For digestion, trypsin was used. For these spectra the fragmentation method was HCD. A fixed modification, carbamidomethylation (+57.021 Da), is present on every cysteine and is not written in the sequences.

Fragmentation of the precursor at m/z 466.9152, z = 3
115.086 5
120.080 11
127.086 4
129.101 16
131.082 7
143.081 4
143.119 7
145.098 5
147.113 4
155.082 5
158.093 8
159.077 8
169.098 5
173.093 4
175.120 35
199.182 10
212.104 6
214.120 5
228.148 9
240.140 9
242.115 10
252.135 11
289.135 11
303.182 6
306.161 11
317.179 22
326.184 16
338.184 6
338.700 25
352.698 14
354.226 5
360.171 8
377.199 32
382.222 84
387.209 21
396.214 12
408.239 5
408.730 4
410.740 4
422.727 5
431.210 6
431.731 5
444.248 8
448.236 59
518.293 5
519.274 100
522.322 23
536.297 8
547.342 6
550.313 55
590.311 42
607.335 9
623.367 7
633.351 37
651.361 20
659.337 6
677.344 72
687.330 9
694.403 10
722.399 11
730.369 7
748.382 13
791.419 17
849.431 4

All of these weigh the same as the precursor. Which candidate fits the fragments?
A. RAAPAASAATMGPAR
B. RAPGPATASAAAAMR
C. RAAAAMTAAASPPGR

The answer is B. Matched b and y ions: 3 for A, 16 for B and 2 for C.

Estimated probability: 0.99
Matched peaks: 175.120 y1 +R, 306.161 y2 +M, 377.199 y3 +A, 448.236 y4 +A, 519.274 y5 +A, 590.311 y6 +A, 677.344 y7 +S, 748.382 y8 +A, 849.431 y9 +T, 228.148 b2 +RA, 382.222 b4 +PG, 240.140 b5++ +P, 550.313 b6 +A, 651.361 b7 +T, 326.184 b7++, 722.399 b8 +A, 158.093 y1-NH3, 289.135 y2-NH3, 360.171 y3-NH3, 431.210 y4-NH3, 659.337 y7-H2O, 730.369 y8-H2O, 633.351 b7-H2O, 317.179 b7-H2O++, 352.698 b8-H2O++, 791.419 b9-H2O, 396.214 b9-H2O++, 431.731 b10-H2O++, 354.226 a4, 522.322 a6, 623.367 a7, 694.403 a8, 115.086 int AA-CO, 127.086 int PG-CO, 131.082 int AS-CO, 143.081 int AA, 145.098 int AT-CO, 155.082 int PG, 159.077 int AS, 169.098 int AP, 173.093 int AT, 214.120 int AAA, 252.135 int PGP